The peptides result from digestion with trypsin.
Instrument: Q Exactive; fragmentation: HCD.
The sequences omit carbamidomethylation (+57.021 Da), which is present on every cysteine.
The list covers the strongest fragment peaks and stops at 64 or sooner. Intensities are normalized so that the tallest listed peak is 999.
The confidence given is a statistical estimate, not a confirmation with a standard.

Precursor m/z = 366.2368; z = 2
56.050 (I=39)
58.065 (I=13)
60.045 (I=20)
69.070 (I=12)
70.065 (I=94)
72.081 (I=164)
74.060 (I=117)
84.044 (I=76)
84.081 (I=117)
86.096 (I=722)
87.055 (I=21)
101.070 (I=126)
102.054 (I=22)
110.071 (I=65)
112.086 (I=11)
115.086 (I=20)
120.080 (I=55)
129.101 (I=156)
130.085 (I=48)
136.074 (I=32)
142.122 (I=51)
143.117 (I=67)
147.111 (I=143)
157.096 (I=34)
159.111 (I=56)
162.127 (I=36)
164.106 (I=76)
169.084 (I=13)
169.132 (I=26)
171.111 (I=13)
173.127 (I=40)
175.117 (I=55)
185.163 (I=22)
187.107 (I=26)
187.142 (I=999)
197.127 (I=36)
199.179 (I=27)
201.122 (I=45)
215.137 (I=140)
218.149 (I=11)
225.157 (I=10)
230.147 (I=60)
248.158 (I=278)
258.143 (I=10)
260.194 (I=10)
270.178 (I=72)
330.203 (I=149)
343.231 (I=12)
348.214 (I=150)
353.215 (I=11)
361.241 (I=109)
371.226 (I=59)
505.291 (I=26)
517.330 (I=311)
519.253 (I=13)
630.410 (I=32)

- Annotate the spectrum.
  y1 +K (147.111), y2 +T (248.158), y3 +I (361.241), y5 +GV (517.330), y6 +I (630.410), b2 +TI (215.137), b4 +GV (371.226), y1-H2O (129.101), y1-NH3 (130.085), y2-H2O (230.147), y3-H2O (343.231), b2-H2O (197.127), b4-H2O (353.215), a1 (74.060), a2 (187.142), int. IG-CO (143.117), int. GV (157.096), int. IG (171.111), int. IGV (270.178), immonium V (72.081), immonium K-NH3 (84.081), immonium L/I (86.096)

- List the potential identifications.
  TIGVITK
Certainty: almost certain
Runners-up: none in contention

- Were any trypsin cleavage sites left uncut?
  No.